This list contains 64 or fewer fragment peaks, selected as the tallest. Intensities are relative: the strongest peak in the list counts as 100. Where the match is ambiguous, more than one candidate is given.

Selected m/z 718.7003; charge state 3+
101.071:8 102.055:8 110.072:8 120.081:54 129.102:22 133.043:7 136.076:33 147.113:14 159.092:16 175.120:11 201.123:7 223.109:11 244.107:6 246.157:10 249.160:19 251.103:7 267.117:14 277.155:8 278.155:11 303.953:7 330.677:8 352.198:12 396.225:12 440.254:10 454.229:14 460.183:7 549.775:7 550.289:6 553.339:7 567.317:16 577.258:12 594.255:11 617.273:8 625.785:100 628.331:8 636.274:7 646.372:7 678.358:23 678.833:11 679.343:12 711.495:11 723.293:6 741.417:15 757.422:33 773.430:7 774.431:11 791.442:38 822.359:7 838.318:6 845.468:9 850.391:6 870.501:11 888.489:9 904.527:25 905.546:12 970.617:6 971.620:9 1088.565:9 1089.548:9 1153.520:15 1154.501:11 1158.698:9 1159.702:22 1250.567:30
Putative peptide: THLPTQLLPPSFWTNNC(+57.02)K
Chance of being right: 0.99
Also possible: none found
Mods: carbamidomethylation on C17; Theoretical neutral mass: 2153.0728 Da; Error: +2.9 ppm; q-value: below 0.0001; From protein: Sulfotransferase 1C2 (Sult1c2, Q9D939); Observed mass: 2153.079 Da; Order taken from the database: T1-L3, P4-Q6, P10-F12, T14-C17
Peaks accounted for:
101.071 8 immonium Q
102.055 8 ?
110.072 8 immonium H
120.081 54 immonium F
129.102 22 y1-H2O
133.043 7 immonium C(cam)
136.076 33 ?
147.113 14 y1
159.092 16 immonium W
175.120 11 ?
201.123 7 ?
223.109 11 ?
244.107 6 ?
246.157 10 ?
249.160 19 ?
251.103 7 ?
267.117 14 ?
277.155 8 ?
278.155 11 ?
303.953 7 ?
330.677 8 b6-H2O++
352.198 12 b3
396.225 12 b7++
440.254 10 internal LPTQ
454.229 14 ?
460.183 7 ?
549.775 7 ?
550.289 6 ?
553.339 7 internal PTQLL
567.317 16 ?
577.258 12 y9++
594.255 11 ?
617.273 8 y10-NH3++
625.785 100 y10++
628.331 8 ?
636.274 7 y5
646.372 7 ?
678.358 23 b6
678.833 11 ?
679.343 12 ?
711.495 11 ?
723.293 6 ?
741.417 15 ?
757.422 33 ?
773.430 7 b7-H2O
774.431 11 ?
791.442 38 b7
822.359 7 y6
838.318 6 ?
845.468 9 ?
850.391 6 ?
870.501 11 ?
888.489 9 ?
904.527 25 b8
905.546 12 ?
970.617 6 ?
971.620 9 ?
1088.565 9 ?
1089.548 9 ?
1153.520 15 y9
1154.501 11 ?
1158.698 9 ?
1159.702 22 ?
1250.567 30 y10

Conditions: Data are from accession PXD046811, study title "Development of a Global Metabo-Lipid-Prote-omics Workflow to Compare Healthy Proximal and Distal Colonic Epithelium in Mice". Sampled organism(s): Mus musculus. Sample details: genotype: wild type; health: healthy. Digested with trypsin. Instrument and fragmentation method: Q Exactive HF-X, HCD.